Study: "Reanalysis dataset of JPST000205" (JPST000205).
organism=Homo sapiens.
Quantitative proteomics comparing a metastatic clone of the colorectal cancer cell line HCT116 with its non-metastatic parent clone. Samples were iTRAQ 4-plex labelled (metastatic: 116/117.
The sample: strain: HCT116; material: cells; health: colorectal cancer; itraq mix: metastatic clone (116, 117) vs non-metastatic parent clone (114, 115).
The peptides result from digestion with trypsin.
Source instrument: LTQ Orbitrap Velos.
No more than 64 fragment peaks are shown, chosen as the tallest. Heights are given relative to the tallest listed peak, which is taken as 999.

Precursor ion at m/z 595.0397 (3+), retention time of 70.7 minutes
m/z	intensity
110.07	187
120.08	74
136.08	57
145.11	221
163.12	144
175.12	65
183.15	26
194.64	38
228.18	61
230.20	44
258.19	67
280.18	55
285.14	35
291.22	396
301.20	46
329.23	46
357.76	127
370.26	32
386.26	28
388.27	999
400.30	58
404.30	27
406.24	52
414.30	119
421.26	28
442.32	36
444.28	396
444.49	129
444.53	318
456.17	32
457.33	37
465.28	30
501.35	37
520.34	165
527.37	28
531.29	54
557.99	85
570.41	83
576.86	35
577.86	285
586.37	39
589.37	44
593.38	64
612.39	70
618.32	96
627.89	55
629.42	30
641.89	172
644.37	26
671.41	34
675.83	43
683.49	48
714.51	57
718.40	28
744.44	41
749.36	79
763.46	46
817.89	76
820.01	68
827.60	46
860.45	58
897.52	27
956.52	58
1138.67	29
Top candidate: (+144.10)-LAIK(+144.10)LPDDQIPK(+144.10)
Confidence: 0.99
Elemental formula: C74[13C]9H143N18[15N]3O21
Calculated mass: 1782.0980 Da
Mass error: -0.4 ppm
Share of listed intensity explained: 55%
Backbone bonds with an ion: 10 of 11
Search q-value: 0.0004
Source protein: ATP-dependent 6-phosphofructokinase, platelet type (PFKP, Q01813)
Protein positions: 397-408
Protein's organism: Homo sapiens
Neutral mass: 1782.097 Da
Stretches of unproven order: P6-D7
Ions assigned:
tag ion: 145.11
y2(2+): 194.64
a1: 230.20
b1: 258.19
y1: 291.22
b2: 329.23
b4(2+): 357.76
y2-H2O: 370.26
y2: 388.27
b5(2+): 414.30
b3: 442.32
int. PDDQ: 456.17
int. AIK(+144.10): 457.33
y3: 501.35
b7(2+): 520.34
int. AIK(+144.10)L: 570.41
b8(2+): 577.86
precursor-NH3(3+): 589.37
y4-NH3: 612.39
y4: 629.42
b9(2+): 641.89
y9(2+): 671.41
b4: 714.51
y5: 744.44
y11(2+): 763.46
b5: 827.60
y7: 956.52